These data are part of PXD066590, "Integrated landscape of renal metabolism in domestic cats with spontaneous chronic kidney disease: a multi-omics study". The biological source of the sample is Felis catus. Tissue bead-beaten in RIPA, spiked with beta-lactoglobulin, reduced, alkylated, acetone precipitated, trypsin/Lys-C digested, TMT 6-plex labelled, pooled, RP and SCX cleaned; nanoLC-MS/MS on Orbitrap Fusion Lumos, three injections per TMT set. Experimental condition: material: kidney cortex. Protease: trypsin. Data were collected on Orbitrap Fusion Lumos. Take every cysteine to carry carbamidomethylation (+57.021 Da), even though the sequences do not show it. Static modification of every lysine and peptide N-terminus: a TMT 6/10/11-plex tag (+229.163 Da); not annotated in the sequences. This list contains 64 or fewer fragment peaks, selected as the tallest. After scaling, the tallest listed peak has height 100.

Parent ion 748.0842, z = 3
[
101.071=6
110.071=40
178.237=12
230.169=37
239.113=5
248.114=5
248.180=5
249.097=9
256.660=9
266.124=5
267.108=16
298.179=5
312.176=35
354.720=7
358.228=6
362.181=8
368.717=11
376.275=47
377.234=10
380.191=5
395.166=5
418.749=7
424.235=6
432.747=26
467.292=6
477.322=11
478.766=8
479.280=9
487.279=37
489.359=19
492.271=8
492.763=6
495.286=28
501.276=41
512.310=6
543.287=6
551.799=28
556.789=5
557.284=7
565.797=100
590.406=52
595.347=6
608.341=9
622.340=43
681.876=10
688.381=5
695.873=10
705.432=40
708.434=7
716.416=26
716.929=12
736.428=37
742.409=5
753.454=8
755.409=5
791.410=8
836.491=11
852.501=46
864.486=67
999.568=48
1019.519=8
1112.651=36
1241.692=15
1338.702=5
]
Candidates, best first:
- AGHQLQHELFFDTLK	99%
Modifications: only the fixed ones
Chemical formula: C98[13C]8H162N24[15N]2O27
Error: -0.2 ppm
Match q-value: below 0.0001
Protein match: Glycine cleavage system P protein (GLDC, A0ABI7X759)
Protein positions: 424-438
Protein's organism: Felis catus
Precursor neutral mass: 2241.231 Da
Residues the ladder does not order: A1-G2
Fragment annotation: 565.80 (b8++), 864.49 (b6), 590.41 (y3), 999.57 (y6), 376.28 (y1), 852.50 (y5), 622.34 (b9++), 501.28 (b7++), 110.07 (imm(H)), 705.43 (y4), 230.17 (cleaved tag), 736.43 (b5), 1112.65 (y7), 312.18 (b4++), 495.29 (b3), 432.75 (b6++), 489.36 (y2), 267.11 (int HE), 1241.69 (y8), 368.72 (b5++), 836.49 (a6), 695.87 (b10++), 249.10 (int HE-H2O), 492.27 (b7-H2O++), 362.18 (int HEL-H2O), 557.28 (b8-NH3++), 708.43 (a5), 467.29 (a3), 358.23 (b2), 424.24 (b6-NH3++), 492.76 (b7-NH3++), 101.07 (imm(Q)), 556.79 (b8-H2O++), 742.41 (precursor-NH3+++), 380.19 (int HEL), 266.12 (int HQ), 239.11 (int HE-CO), 395.17 (int QHE)